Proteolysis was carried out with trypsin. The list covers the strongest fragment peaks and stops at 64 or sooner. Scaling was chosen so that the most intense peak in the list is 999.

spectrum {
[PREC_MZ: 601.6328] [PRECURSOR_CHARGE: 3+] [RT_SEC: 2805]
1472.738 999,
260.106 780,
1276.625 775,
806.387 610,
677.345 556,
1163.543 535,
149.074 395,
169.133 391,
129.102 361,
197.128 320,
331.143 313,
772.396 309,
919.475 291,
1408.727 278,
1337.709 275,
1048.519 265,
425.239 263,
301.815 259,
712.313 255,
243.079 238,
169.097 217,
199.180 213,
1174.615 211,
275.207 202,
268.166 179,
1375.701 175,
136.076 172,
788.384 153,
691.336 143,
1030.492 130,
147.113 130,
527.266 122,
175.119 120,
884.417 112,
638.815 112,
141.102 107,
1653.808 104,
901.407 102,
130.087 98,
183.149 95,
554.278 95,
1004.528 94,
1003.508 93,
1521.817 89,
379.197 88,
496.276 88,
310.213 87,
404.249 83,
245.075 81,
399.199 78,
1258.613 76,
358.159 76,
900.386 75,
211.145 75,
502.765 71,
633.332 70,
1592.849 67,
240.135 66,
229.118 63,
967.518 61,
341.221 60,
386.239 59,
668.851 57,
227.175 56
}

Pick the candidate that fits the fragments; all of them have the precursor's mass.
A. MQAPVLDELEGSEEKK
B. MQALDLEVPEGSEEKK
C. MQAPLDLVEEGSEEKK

Option: A; peptide: MQAPVLDELEGSEEKK. b and y ions matched to peaks: 17 for A, 9 for B and 10 for C.

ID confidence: 0.99
Ion assignments:
- y1-H2O, 129.102
- y1-NH3, 130.087
- int AP-CO, 141.102
- y1, 147.113
- int AP, 169.097
- int PV-CO, 169.133
- int PV, 197.128
- int LD, 229.118
- b2-NH3, 243.079
- int DE, 245.075
- b2, 260.106
- int APV, 268.166
- y2, 275.207
- int PVL, 310.213
- b3, 331.143
- int LDE, 358.159
- y3-H2O, 386.239
- y3, 404.249
- int PVLD, 425.239
- b5, 527.266
- int PVLDE, 554.278
- y11++, 638.815
- y6, 677.345
- y14++, 772.396
- y7-H2O, 788.384
- y7, 806.387
- b8, 884.417
- y8, 919.475
- y9, 1048.519
- y10, 1163.543
- y11-H2O, 1258.613
- y11, 1276.625
- y12, 1375.701
- y13, 1472.738